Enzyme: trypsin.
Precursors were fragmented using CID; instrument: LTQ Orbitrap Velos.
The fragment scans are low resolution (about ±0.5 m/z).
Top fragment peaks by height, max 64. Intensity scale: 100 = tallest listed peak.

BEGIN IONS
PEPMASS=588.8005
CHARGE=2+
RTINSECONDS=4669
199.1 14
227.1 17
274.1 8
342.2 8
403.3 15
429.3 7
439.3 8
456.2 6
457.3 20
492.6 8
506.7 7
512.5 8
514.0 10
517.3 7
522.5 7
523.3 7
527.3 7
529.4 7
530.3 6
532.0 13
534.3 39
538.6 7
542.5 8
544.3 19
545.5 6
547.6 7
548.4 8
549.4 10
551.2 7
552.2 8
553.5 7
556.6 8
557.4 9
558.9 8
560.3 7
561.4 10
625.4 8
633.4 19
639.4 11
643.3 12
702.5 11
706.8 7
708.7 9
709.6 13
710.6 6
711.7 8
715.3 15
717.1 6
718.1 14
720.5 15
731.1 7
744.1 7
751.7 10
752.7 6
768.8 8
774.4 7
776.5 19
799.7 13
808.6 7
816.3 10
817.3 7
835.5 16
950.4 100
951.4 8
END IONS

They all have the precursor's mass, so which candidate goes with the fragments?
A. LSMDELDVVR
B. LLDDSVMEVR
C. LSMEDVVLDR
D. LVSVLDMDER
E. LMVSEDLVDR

The answer is LLDDSVMEVR, option B.

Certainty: 0.99
Peak labels: 950.4 -> y8 | 534.3 -> y4 | 457.3 -> b4 | 544.3 -> b5 | 633.4 -> y5 | 227.1 -> b2 | 835.5 -> y7 | 403.3 -> y3 | 720.5 -> y6 | 199.1 -> a2 | 643.3 -> b6 | 625.4 -> b6-18 | 439.3 -> b4-18 | 274.1 -> y2 | 342.2 -> b3 | 951.4 -> y8 13C | 774.4 -> b7 | 429.3 -> a4 | 517.3 -> y4-17 | 545.5 -> b5 13C